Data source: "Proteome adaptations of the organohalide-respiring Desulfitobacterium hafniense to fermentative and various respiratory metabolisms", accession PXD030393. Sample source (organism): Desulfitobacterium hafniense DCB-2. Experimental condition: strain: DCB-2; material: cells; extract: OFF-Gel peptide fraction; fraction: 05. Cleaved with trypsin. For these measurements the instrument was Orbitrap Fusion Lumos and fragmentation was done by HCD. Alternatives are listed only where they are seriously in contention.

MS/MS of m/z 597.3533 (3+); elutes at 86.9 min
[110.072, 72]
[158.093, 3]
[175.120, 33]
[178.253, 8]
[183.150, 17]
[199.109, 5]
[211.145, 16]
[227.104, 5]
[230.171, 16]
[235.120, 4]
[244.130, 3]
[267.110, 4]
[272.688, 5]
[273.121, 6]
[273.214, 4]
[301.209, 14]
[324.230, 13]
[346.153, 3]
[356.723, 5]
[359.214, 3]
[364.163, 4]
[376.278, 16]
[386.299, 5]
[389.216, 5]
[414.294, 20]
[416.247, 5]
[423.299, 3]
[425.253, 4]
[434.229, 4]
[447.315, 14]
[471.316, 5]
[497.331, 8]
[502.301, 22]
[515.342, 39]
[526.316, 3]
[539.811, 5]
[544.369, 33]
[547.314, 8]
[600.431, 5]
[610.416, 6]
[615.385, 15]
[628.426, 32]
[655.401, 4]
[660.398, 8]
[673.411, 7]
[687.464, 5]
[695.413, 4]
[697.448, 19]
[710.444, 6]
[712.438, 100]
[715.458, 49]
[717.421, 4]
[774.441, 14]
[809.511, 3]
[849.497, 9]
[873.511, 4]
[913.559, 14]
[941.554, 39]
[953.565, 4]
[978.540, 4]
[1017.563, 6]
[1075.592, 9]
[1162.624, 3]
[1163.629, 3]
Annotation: 110.072 [immonium H], 158.093 [y1-NH3], 175.120 [y1], 183.150 [PI-CO internal], 199.109 [PE-CO internal], 211.145 [PI internal], 227.104 [PE internal], 230.171 [intact tag], 235.120 [HP internal], 267.110 [EH internal], 273.121 [y2-NH3], 273.214 [a1], 301.209 [b1], 324.230 [PIL internal], 346.153 [PEH-H2O internal], 356.723 [y6(2+)], 364.163 [PEH internal], 386.299 [a2], 389.216 [y3], 414.294 [b2], 416.247 [y7-H2O(2+)], 423.299 [PILV internal], 425.253 [y7(2+)], 497.331 [b3-H2O], 502.301 [y4], 515.342 [b3], 539.811 [b8(2+)], 600.431 [a4], 610.416 [b4-H2O], 615.385 [y5], 628.426 [b4], 687.464 [a5], 695.413 [y6-NH3], 697.448 [b5-H2O], 712.438 [y6], 715.458 [b5], 849.497 [y7], 913.559 [a7], 941.554 [b7], 978.540 [y8], 1075.592 [y9], 1162.624 [y10], 1163.629 [y10 isotope]
Top candidate: [+229.1629]-AITLSPEHPILVDR
Probability: 99%
Formula: C78[13C]4H137N20[15N]O23
Monoisotopic mass: 1789.0301 Da
Error: +4.5 ppm
Share of listed intensity explained: 80%
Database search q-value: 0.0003